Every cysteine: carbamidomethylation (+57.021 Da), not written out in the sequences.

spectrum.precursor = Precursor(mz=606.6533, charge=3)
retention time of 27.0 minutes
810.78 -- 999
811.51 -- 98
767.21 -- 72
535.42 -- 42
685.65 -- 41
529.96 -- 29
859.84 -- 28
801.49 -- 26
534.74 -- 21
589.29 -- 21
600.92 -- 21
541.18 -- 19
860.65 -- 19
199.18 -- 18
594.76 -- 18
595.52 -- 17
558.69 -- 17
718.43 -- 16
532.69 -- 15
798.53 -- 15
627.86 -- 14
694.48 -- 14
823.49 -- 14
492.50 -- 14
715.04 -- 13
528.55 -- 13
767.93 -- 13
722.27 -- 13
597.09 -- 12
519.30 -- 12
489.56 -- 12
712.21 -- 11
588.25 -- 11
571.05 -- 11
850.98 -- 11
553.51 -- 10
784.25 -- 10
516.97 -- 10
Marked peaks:
y(11) 2+: 685.65
y(12) 2+ +Y: 767.21
y(13) 2+ +S: 810.78
y(14) 2+ +V: 859.84
y(13)-H2O 2+: 801.49
precursor-H2O 3+: 600.92
Candidate: VVSYDADFQKLYNKK
Estimated probability: 99%
Close rivals: none found
Modified residues: none
Monoisotopic mass: 1816.9359 Da
Mass error: +1.2 ppm
Intensity explained: 67%
Protein: Serine-rich adhesin for platelets (lp_2793, F9URQ9)
Stretches of unproven order: D5-K15

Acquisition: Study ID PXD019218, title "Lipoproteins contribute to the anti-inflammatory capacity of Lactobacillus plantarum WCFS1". The sample was taken from Lactiplantibacillus plantarum WCFS1. Culture supernatant proteins TCA-precipitated, SDS-PAGE, five gel slices per sample, in-gel trypsin digestion, C18 cleanup, nanoLC (EASY-nLC) on LTQ Orbitrap XL, label-free quantitation. Experimental condition: strain: WCFS1; material: culture supernatant proteins; medium: chemically defined medium; extract: TCA precipitation, SDS-PAGE gel slices; genotype: lgt deletion mutant; fraction: gel slice 5. The digestion used trypsin. Fragmentation technique: CID. Low-resolution MS/MS; allow 0.5 m/z on fragment masses.